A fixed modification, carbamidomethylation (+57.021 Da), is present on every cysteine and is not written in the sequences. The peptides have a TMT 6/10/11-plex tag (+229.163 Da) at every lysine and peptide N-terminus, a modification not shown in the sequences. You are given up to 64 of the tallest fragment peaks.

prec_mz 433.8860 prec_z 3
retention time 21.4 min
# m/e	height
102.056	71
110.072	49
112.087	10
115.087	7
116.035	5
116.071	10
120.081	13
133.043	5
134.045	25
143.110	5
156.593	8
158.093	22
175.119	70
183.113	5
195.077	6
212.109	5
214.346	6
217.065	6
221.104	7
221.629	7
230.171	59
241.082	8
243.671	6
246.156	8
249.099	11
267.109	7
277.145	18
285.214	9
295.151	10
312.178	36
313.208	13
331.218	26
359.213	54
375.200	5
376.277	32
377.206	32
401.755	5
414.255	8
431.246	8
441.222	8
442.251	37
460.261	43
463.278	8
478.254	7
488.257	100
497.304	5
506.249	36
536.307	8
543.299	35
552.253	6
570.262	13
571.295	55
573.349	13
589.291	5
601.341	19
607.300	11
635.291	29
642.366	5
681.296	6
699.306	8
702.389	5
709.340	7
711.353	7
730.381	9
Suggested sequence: EELEEEHR [very high, 99%]
Elemental formula: C51[13C]4H87N14[15N]O21
Monoisotopic mass: 1298.6305 Da
Error: +4.3 ppm
Matched intensity: 56%
Backbone bonds with an ion: 7 of 7
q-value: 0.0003
From protein: Matrix-remodeling-associated protein 7 (Mxra7, Q9CZH7)
Observed mass: 1298.636 Da
Fragment ions:
175.119 y1
312.178 y2
156.593 y2(2+)
441.222 y3
570.262 y4
699.306 y5
359.213 b1
488.257 b2
601.341 b3
730.381 b4
158.093 y1-NH3
295.151 y2-NH3
212.109 y3-H2O(2+)
552.253 y4-H2O
681.296 y5-H2O
331.218 a1
460.261 a2
573.349 a3
702.389 a4
249.099 EH-H2O internal
267.109 EH internal
102.056 imm E
110.072 imm H
112.087 imm R-NH3
230.171 cleaved tag

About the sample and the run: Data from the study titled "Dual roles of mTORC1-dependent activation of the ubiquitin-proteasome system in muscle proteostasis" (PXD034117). Organism of origin: Mus musculus. Sample conditions: material: skeletal muscle. Digestion protease: trypsin. Instrument: Q Exactive HF.